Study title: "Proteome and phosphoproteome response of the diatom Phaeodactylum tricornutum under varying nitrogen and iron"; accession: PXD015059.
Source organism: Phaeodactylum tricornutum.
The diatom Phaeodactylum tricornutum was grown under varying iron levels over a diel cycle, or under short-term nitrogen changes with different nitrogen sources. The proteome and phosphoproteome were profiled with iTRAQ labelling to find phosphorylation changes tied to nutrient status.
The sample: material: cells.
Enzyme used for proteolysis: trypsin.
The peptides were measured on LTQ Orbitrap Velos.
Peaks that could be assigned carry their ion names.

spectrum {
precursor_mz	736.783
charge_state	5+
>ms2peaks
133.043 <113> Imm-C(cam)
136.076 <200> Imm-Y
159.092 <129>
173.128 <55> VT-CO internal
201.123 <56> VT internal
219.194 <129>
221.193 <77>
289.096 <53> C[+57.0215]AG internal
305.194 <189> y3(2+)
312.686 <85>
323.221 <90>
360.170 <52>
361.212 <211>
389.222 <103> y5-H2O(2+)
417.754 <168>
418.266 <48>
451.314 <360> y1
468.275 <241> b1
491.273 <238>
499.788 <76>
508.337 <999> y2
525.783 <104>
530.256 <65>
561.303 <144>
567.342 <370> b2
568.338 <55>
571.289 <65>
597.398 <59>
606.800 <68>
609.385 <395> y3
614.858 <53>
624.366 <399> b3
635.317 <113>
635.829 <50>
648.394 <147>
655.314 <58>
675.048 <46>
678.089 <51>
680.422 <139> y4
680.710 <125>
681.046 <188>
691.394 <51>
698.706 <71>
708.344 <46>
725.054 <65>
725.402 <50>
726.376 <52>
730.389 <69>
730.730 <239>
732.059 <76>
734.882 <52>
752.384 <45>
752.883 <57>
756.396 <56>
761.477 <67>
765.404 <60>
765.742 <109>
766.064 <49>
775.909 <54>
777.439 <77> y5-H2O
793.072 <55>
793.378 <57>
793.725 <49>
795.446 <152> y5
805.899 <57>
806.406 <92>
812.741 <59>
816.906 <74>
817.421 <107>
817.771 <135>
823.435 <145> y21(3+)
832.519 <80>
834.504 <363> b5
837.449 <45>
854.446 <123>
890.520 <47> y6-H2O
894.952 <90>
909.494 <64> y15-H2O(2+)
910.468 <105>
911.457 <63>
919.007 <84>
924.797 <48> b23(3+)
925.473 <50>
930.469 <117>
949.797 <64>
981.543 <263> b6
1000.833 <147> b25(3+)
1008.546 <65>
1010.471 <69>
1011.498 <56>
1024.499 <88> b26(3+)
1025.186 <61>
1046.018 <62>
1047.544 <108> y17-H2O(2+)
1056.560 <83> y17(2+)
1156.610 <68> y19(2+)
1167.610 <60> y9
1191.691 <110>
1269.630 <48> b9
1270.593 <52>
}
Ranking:
- [+304.2054]-YVGPLM[+15.9949]C[+57.0215]AGVTVFEPLHHALGDSLDATGK[+304.2054] (near certain, 99%)
Calculated monoisotopic mass: 3678.8999 Da
Matched intensity: 48%
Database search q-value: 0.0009
Protein match: Enoyl reductase (ER) domain-containing protein (PHATRDRAFT_30246, B7GA85)
Location: 159-187
Protein's organism: Phaeodactylum tricornutum
Measured neutral mass: 3678.879 Da
Order not fixed by the main ion series: P4-L5, C7-A8, T11-V12, F13-L20, G21-S23